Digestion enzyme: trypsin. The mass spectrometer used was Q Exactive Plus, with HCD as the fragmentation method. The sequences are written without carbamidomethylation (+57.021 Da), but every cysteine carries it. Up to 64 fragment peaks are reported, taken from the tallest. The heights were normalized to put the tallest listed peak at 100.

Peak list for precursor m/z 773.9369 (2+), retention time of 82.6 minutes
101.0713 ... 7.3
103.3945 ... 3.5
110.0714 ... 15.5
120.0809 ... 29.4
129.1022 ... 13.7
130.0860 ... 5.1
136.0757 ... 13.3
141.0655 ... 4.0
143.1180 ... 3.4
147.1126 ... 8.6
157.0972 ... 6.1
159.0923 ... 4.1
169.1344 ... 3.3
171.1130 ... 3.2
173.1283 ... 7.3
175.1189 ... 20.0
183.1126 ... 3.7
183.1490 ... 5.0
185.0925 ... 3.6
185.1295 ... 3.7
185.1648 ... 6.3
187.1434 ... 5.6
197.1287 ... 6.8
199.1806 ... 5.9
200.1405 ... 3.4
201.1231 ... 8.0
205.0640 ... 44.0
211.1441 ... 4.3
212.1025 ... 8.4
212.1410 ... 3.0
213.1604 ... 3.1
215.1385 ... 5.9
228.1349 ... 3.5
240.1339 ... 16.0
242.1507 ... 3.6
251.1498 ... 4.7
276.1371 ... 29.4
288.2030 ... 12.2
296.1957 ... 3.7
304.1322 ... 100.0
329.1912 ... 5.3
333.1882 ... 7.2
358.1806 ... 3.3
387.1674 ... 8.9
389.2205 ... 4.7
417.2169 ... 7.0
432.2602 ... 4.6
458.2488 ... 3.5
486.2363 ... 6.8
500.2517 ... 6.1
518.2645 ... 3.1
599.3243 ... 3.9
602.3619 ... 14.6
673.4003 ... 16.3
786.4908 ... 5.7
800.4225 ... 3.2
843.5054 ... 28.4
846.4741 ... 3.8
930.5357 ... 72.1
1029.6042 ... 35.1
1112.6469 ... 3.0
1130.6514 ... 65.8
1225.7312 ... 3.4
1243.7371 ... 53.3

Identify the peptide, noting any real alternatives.
M[Oxidation]GVITVSGLAGLVSAR
Posterior probability: 99%

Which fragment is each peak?
129.10 [internal GV-CO], 141.07 [b2-CH4SO+], 143.12 [internal GL-CO], 157.10 [internal GV], 171.11 [internal GL], 173.13 [internal TV-CO], 175.12 [y1+], 183.11 [internal TV-H2O], 185.13 [internal LA], 185.16 [internal VI-CO], 187.14 [internal IT-CO], 197.13 [internal IT-H2O], 201.12 [internal TV], 205.06 [b2+], 213.16 [internal VI], 215.14 [internal IT], 240.13 [b3-CH4SO+], 242.15 [internal GLA], 276.14 [a3+], 304.13 [b3+], 333.19 [y3+], 389.22 [a4+], 417.22 [b4+], 432.26 [y4+], 500.25 [b5-H2O+], 518.26 [b5+], 599.32 [b6-H2O+], 602.36 [y6+], 673.40 [y7+], 786.49 [y8+], 843.51 [y9+], 930.54 [y10+], 1029.60 [y11+], 1112.65 [y12-H2O+], 1130.65 [y12+], 1225.73 [y13-H2O+], 1243.74 [y13+]

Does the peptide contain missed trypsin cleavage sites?
There are none.